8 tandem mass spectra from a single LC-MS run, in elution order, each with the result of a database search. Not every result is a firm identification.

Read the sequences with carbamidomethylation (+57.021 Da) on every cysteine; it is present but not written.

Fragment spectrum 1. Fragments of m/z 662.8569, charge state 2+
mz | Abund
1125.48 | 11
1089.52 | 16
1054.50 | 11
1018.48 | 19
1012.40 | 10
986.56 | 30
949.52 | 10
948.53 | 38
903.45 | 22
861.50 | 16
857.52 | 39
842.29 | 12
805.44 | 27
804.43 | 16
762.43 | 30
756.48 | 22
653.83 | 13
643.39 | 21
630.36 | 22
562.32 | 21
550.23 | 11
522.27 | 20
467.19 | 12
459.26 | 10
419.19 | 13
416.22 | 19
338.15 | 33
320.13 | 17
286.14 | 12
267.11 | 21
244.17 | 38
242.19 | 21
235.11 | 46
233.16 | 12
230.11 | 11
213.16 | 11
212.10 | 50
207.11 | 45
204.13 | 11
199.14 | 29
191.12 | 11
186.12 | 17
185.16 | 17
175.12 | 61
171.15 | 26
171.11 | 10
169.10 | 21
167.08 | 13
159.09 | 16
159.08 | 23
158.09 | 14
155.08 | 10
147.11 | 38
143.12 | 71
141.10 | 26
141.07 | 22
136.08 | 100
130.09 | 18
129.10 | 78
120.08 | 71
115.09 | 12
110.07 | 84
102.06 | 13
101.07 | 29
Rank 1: GTAFSVTVDATKK
Match confidence: 95%
Other contenders: nothing close
Calculated mass: 1323.7034 Da
Protein match: 3,4-dihydroxy-2-butanone 4-phosphate synthase (PTTT1_LOCUS48772, A0A8J9T5W6)
Residues: 74-86
Neutral mass: 1323.699 Da
Identified fragments: 129.10 y(1)-H2O; 120.08 Imm-F; 212.10 b(3)-H2O; 948.53 y(9); 147.11 y(1); 762.43 y(7); 159.08 b(2); 141.07 b(2)-H2O; 562.32 y(5); 416.22 int DATK; 130.09 y(1)-NH3; 861.50 y(8); 286.14 int VDA; 230.11 b(3)
Further peaks fit a co-eluting peptide: EAHETLAIAVNR [z=2] - 175.12 y(1); 338.15 b(3); 459.26 y(4); 467.19 b(4); 643.39 y(6); 756.48 y(7); 857.52 y(8); 986.56 y(9)

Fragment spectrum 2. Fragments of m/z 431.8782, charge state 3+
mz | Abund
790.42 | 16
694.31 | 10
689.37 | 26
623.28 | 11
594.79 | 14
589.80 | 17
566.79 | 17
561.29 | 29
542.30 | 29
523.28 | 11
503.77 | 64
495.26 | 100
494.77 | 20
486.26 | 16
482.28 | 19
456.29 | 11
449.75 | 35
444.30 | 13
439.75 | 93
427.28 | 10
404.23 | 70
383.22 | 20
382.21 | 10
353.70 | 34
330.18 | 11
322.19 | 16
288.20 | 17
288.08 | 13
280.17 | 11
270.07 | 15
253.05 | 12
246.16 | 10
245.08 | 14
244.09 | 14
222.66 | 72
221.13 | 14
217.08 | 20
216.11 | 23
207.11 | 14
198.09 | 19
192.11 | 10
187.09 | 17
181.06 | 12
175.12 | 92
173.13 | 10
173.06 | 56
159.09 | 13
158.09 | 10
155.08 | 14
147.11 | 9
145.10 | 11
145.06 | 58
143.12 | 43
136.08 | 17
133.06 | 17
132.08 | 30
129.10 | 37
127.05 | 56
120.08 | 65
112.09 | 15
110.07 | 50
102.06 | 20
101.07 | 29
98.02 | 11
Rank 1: DGDQATFDRLR
Match confidence: 99%
Other contenders: nothing close
Calculated mass: 1292.6109 Da
Protein match: Protein fucoxanthin chlorophyll a/c protein (PTTT1_LOCUS50574, A0A8J9X892)
Residues: 55-65
Neutral mass: 1292.613 Da
Identified fragments: 495.26 y(8)-NH3²⁺; 439.75 y(7)²⁺; 175.12 y(1); 222.66 y(3)²⁺; 404.23 y(6)²⁺; 120.08 Imm-F; 503.77 y(8)²⁺; 145.06 a(2); 173.06 b(2); 353.70 y(5)²⁺; 101.07 Imm-Q; 542.30 y(4)-NH3; 561.29 y(9)²⁺; 689.37 y(5)-NH3; 494.77 y(8)-H2O²⁺; 288.20 y(2); 589.80 y(10)²⁺; 790.42 y(6)-NH3; 270.07 b(3)-H2O; 112.09 Imm-R-NH3; 288.08 b(3); 444.30 y(3); 280.17 y(4)²⁺; 158.09 y(1)-NH3; 427.28 y(3)-NH3

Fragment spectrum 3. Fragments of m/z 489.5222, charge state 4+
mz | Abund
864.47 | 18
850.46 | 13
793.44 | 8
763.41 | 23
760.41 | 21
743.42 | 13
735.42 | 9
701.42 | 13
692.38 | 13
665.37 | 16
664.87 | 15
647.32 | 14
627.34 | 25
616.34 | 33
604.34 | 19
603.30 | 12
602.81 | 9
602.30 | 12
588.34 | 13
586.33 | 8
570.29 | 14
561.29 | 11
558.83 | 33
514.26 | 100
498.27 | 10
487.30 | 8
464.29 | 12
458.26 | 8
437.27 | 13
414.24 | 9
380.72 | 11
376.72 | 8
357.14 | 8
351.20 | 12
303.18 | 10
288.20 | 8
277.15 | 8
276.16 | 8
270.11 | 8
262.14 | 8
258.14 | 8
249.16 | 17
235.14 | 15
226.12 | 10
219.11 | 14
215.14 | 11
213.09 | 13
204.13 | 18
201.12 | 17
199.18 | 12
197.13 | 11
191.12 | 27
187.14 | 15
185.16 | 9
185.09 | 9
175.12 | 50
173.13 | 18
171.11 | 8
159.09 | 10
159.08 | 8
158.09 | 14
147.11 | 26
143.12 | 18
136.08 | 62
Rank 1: RIEDIPDGSVIGTASLRR
Match confidence: 90%
Other contenders: nothing close
Calculated mass: 1954.0596 Da
Protein match: Porphobilinogen deaminase, chloroplastic (PTTT1_LOCUS54484, A0A8J9TGU4)
Residues: 124-141
Neutral mass: 1954.060 Da
Identified fragments: 514.26 b(4); 175.12 y(1); 616.34 y(12)²⁺; 558.83 y(11)²⁺; 191.12 b(3)-H2O²⁺; 627.34 b(5); 665.37 y(13)²⁺+i; 664.87 y(13)²⁺; 235.14 y(6)³⁺; 158.09 y(1)-NH3; 743.42 y(7)-NH3; 437.27 y(8)²⁺; 380.72 y(7)²⁺; 270.11 int PDG; 357.14 int PDGS

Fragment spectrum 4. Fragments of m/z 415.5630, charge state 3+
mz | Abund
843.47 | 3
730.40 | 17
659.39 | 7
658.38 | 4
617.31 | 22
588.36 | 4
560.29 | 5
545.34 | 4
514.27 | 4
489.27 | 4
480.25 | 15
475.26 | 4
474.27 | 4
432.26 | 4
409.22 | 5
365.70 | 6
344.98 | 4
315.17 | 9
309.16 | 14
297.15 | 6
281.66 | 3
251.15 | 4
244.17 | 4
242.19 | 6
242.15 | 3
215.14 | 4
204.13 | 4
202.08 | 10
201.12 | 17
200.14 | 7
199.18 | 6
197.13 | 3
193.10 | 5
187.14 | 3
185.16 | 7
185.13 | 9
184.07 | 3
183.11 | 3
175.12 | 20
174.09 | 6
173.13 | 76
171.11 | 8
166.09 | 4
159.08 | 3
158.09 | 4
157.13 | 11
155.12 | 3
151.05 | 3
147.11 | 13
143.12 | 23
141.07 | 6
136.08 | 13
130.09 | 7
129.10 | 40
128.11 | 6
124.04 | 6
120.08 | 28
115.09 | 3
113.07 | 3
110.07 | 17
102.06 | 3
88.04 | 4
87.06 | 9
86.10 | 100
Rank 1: SINSILHAYAR
Match confidence: 99%
Other contenders: nothing close
Calculated mass: 1243.6673 Da
Protein match: Uncharacterized protein (PHATRDRAFT_49642, B7GBB3)
Residues: 406-416
Neutral mass: 1243.667 Da
Identified fragments: 86.10 Imm-L/I; 173.13 a(2); 617.31 y(5); 175.12 y(1); 730.40 y(6); 201.12 b(2); 110.07 Imm-H; 480.25 y(4); 309.16 y(5)²⁺; 136.08 Imm-Y; 202.08 int NS; 87.06 Imm-N; 315.17 b(3); 365.70 y(6)²⁺; 297.15 b(3)-H2O; 174.09 int NS-CO; 409.22 y(3); 251.15 int LH; 514.27 y(9)-NH3²⁺; 158.09 y(1)-NH3; 843.47 y(7); 184.07 int NS-H2O; 183.11 b(2)-H2O

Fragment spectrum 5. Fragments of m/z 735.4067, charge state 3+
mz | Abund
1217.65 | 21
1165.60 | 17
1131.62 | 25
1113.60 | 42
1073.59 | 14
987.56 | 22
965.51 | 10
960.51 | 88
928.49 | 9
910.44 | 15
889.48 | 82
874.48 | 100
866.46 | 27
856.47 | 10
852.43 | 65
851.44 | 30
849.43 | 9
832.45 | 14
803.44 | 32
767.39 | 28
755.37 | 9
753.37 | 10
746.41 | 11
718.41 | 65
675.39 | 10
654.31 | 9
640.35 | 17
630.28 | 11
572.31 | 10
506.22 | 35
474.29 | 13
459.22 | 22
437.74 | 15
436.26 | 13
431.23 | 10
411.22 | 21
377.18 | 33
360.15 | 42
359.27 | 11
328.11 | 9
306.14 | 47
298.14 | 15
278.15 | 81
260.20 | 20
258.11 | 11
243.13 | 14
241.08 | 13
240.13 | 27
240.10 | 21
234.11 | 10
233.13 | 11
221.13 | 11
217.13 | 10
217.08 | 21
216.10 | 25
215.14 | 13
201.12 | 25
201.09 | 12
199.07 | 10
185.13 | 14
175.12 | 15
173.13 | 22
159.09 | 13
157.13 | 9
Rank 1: KFLAGSAAGAIGSIAGNPFDVLK
Match confidence: 99%
Other contenders: nothing close
Calculated mass: 2203.2001 Da
Protein match: Uncharacterized protein (PTTT1_LOCUS12726, A0A8J9S1X8)
Residues: 72-94
Neutral mass: 2203.198 Da
Identified fragments: 874.48 b(10); 960.51 y(9); 889.48 y(8); 718.41 y(6); 1113.60 b(13)-H2O; 360.15 int PFD; 803.44 b(9); 1131.62 b(13); 216.10 int AGS; 201.12 int SI; 173.13 int SI-CO; 459.22 int PFDV; 987.56 b(11); 1217.65 y(12); 260.20 y(2); 437.74 b(10)²⁺; 1073.59 y(10); 832.45 y(7); 185.13 int LA; 474.29 y(4); 746.41 b(8); 359.27 y(3); 856.47 b(10)-H2O; 675.39 b(7); 157.13 int LA-CO

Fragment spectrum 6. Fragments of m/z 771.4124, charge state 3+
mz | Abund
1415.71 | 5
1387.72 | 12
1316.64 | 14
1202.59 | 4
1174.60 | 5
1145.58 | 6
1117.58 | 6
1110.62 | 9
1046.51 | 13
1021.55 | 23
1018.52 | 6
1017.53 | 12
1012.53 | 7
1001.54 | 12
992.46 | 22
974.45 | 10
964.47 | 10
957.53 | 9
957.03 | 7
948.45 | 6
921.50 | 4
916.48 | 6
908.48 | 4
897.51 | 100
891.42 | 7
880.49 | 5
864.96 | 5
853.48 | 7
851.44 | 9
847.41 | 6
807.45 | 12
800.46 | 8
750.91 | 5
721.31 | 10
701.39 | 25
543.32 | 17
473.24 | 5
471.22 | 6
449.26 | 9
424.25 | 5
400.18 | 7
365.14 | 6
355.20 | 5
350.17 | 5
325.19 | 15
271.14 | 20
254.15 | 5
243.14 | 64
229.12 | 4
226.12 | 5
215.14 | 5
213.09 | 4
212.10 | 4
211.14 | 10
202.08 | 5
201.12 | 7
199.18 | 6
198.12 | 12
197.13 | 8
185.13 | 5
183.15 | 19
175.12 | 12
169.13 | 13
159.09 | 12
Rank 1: SLGARAVEIVDENAGSGALNLQK
Match confidence: 60%
Other contenders: nothing close
Neutral mass: 2311.215 Da
Identified fragments: 897.51 b(9); 243.14 b(5)²⁺; 1316.64 y(13); 449.26 b(9)²⁺; 201.12 b(2); 880.49 b(9)-NH3; 1415.71 y(14); 202.08 int GSG

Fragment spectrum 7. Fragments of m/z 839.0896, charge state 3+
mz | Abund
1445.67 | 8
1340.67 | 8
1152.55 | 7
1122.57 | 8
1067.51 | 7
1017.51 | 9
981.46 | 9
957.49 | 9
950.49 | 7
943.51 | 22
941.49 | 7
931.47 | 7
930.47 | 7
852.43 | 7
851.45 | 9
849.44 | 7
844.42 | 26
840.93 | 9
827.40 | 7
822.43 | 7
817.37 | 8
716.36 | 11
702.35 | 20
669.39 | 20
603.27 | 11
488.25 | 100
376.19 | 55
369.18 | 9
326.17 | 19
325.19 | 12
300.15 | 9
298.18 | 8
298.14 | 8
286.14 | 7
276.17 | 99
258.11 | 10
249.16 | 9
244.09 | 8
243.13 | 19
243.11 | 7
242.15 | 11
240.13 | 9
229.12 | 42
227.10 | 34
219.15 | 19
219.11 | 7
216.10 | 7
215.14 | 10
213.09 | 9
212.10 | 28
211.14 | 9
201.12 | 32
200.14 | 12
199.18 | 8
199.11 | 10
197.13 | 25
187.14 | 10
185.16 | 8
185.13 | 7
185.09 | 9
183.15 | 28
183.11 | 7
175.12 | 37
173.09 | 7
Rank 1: LDFVPEVSALEQETIQIDPDTR
Match confidence: 90%
Other contenders: nothing close
Calculated mass: 2514.2490 Da
Protein match: 40S ribosomal protein S17 (PTTT1_LOCUS51607, A0A8J9X8E5)
Residues: 80-101
Neutral mass: 2514.247 Da
Identified fragments: 488.25 y(4); 276.17 y(2); 376.19 b(3); 229.12 b(2); 175.12 y(1); 227.10 int PE; 201.12 a(2); 844.42 y(7); 197.13 int VP; 326.17 int VPE; 243.13 int LE; 716.36 y(6); 603.27 y(5); 242.15 int IQ; 199.11 int PE-CO; 187.14 int TI-CO; 258.11 int EQ; 215.14 int TI; 957.49 y(8); 185.09 int DP-CO; 213.09 int DP; 185.13 int AL

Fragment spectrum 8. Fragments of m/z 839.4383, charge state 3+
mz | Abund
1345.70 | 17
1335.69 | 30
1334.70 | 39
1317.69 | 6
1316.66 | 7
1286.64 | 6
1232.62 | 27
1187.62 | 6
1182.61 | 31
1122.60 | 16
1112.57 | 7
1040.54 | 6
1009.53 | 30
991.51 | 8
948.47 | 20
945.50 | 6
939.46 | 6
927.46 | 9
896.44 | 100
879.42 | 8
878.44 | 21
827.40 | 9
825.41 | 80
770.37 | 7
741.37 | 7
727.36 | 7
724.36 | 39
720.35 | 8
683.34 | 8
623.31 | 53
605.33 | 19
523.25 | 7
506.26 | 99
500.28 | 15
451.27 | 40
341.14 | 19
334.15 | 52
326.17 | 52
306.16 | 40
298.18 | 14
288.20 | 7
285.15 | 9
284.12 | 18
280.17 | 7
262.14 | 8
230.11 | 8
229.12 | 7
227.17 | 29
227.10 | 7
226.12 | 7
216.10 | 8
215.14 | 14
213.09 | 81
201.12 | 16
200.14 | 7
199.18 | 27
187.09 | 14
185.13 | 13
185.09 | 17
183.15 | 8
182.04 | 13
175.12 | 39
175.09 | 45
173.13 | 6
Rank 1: ILWSPDQSLAAPDLLATTGDYLR
Match confidence: 99%
Other contenders: nothing close
Calculated mass: 2515.2959 Da
Protein match: Uncharacterized protein (PHATRDRAFT_21794, B7G4D5)
Residues: 84-106
Neutral mass: 2515.293 Da
Identified fragments: 896.44 y(8); 213.09 int PD; 825.41 y(7); 623.31 y(5); 326.17 int PDL; 451.27 y(3); 1334.70 y(12); 724.36 y(6); 175.12 y(1); 1182.61 b(11); 1009.53 y(9); 227.17 b(2); 199.18 a(2); 878.44 y(8)-H2O; 341.14 int PDQ; 284.12 int APD; 185.09 int SP; 201.12 int SL; 1122.60 y(10); 500.28 b(4); 185.13 int LA; 927.46 b(8); 991.51 y(9)-H2O; 879.42 y(8)-NH3; 216.10 int QS; 229.12 int DL; 288.20 y(2); 1040.54 b(9); 173.13 int SL-CO

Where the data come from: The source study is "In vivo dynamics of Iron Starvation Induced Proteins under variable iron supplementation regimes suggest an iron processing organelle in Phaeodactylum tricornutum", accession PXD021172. The material is from Phaeodactylum tricornutum. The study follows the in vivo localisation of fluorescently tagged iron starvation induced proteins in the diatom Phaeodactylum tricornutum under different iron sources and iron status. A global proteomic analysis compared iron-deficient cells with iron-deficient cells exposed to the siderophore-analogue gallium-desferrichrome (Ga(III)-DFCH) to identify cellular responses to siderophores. Sample details: material: cells. The peptides come from proteins digested with trypsin. MS/MS acquired on Q Exactive Plus.